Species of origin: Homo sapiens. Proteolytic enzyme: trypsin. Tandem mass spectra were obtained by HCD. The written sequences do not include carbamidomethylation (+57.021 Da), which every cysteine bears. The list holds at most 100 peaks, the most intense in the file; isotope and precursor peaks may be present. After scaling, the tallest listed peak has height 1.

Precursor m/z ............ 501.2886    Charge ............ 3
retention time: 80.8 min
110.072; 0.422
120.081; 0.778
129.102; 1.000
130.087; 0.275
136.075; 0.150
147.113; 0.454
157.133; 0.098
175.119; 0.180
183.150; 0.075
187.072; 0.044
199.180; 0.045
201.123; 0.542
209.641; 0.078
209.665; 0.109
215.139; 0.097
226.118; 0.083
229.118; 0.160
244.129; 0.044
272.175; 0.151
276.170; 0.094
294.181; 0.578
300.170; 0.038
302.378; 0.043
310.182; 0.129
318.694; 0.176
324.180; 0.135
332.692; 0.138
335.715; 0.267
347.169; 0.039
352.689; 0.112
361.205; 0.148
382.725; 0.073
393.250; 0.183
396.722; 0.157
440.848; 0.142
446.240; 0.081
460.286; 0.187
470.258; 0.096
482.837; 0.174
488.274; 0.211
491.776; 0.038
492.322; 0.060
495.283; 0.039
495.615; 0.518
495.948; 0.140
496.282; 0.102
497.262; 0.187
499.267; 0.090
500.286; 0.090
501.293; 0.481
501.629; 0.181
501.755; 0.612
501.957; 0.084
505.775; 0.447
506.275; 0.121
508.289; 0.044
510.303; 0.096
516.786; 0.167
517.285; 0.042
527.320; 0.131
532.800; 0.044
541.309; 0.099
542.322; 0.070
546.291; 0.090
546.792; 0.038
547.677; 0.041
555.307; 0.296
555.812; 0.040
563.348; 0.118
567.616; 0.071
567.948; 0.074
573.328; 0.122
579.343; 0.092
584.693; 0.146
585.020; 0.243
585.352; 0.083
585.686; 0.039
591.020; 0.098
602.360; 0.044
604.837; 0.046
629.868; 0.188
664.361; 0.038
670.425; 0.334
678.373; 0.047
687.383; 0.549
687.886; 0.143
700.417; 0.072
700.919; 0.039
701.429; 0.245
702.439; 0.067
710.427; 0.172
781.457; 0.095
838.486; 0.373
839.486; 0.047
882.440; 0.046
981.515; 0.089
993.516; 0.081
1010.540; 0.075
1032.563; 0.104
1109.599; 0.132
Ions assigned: 110.072 H immonium | 120.081 F immonium | 129.102 y1-18 | 130.087 y1-17 | 147.113 y1 | 201.123 int DL-28 | 226.118 b2-18 | 229.118 int DL | 244.129 b2 | 276.170 y2-18 | 294.181 y2 | 324.180 b6-17^2 | 332.692 b6^2 | 347.169 int GAFA | 352.689 b7-17^2 | 361.205 b7^2 | 382.725 y7-17^2 | 393.250 y3 | 396.722 b8^2 | 470.258 b9^2 | 488.274 y9^2 | 492.322 y4 | 495.283 precursor-18^3 | 495.615 precursor-17^3 | 495.948 precursor-17^3 13C | 496.282 precursor-17^3 13C2 | 497.262 b10-17^2 | 505.775 b10^2 | 506.275 b10^2 13C | 516.786 y10^2 | 517.285 y10^2 13C | 527.320 b5 | 555.307 b11^2 | 555.812 b11^2 13C | 563.348 y5 | 573.328 y11^2 | 604.837 b12^2 | 629.868 y12^2 | 678.373 b13^2 | 687.383 y13^2 | 687.886 y13^2 13C | 710.427 y6 | 781.457 y7 | 838.486 y8 | 839.486 y8 13C | 993.516 b10-17 | 1010.540 b10 | 1032.563 y10 | 1109.599 b11
Interpretation: KDLIGHGAFAVVFK
Match confidence: 0.99
Modifications: none; Chemical formula: C72H112N18O17; Theoretical neutral mass: 1500.8453 Da; Precursor error: -0.9 ppm; Share of listed intensity explained: 63%; Cleavages seen: 13 of 13; Protein match: Serine/threonine-protein kinase ULK1 (ULK1, O75385); Species: Homo sapiens; Measured neutral mass: 1500.844 Da